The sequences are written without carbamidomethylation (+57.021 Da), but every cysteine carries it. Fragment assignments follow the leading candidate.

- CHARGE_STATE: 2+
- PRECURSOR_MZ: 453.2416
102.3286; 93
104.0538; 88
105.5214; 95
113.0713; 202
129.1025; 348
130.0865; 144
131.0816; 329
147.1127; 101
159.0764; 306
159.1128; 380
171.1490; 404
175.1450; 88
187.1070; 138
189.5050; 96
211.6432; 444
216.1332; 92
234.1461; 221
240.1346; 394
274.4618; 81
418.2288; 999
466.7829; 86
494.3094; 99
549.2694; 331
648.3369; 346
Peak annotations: 418.2288 y4; 240.1346 b3-H2O; 159.1128 int SV-CO; 129.1025 y1-H2O; 648.3369 y6; 549.2694 y5; 131.0816 a2; 159.0764 b2; 234.1461 y2; 130.0865 y1-NH3; 187.1070 int SV; 147.1127 y1; 216.1332 y2-H2O; 104.0538 Imm-M
Top candidate: ASVVMPSSK
Est. probability: 99%
Formula: C38H68N10O13S
Calculated monoisotopic mass: 904.4688 Da
Bond coverage: 6 of 8
Source protein: Small ribosomal subunit protein uS8 (rpsH, Q0K633)

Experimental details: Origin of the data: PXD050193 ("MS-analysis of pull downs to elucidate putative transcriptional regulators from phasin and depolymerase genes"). organism=Cupriavidus necator H16. Sample conditions: strain: Re2058/pCB113 (derived from H16); material: promoter pull-down eluate from crude protein extract; medium: mineral salts medium with canola oil and urea; treatment: promoter DNA pull-down. enzyme=trypsin. The mass spectrometer used for acquisition was Q Exactive HF. These are deconvoluted peaks, so an ion of higher charge, the precursor included, can appear at its 1+ m/z.